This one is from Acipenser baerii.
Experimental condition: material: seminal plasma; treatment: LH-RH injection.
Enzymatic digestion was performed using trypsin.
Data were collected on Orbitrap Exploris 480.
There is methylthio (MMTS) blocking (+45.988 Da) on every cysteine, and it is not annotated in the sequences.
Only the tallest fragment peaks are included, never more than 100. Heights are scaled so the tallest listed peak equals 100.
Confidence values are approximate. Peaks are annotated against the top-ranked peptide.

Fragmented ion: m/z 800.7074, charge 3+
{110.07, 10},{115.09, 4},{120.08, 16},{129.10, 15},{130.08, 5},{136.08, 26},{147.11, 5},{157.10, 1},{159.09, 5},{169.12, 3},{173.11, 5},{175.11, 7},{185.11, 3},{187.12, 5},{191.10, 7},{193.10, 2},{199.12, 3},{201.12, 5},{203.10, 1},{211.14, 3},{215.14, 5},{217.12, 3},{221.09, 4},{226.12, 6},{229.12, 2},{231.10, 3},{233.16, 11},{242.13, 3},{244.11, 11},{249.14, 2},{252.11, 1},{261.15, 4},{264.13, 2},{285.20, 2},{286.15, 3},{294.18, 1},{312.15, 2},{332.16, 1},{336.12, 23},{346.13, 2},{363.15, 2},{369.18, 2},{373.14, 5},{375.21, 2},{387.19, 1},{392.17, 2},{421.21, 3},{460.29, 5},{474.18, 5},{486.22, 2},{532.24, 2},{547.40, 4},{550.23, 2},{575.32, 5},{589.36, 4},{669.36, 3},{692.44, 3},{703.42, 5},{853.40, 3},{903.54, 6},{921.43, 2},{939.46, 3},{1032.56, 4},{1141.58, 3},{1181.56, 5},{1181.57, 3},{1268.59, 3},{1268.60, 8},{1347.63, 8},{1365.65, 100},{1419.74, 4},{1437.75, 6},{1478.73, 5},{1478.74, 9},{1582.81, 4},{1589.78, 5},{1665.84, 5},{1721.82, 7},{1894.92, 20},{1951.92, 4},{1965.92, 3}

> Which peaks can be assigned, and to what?
Imm-Y 136.08; a2 193.10; int. SL 201.12; int. TE-28 203.10; int. LP 211.14; b2 221.09; int. DL 229.12; int. TE 231.10; b3 336.12; int. TED 346.13; int. EDQ 373.14; int. GDLT 387.19; y4 460.29; int. TEDQ 474.18; b5-18 532.24; y5 575.32; y8 903.54; y9 1032.56; y10 1181.56; y11 1268.59; y12-18 1347.63; y12 1365.65; y13 1478.73; y14-17 1589.78; y15 1721.82; y17 1951.92

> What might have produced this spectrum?
YGDLTEDQLPSCESLKDTIAR
Estimated probability: 0.99

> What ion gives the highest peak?
The identity of the m/z 1365.65 peak is y12: the last 12 residues (PSCESLKDTIAR), charge 1+.

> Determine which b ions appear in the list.
b2 and b3.

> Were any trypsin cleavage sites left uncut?
Missed cleavage count: 1; located after K16.

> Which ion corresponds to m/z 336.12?
m/z 336.12 represents b3, namely the first 3 residues (YGD), charge 1+.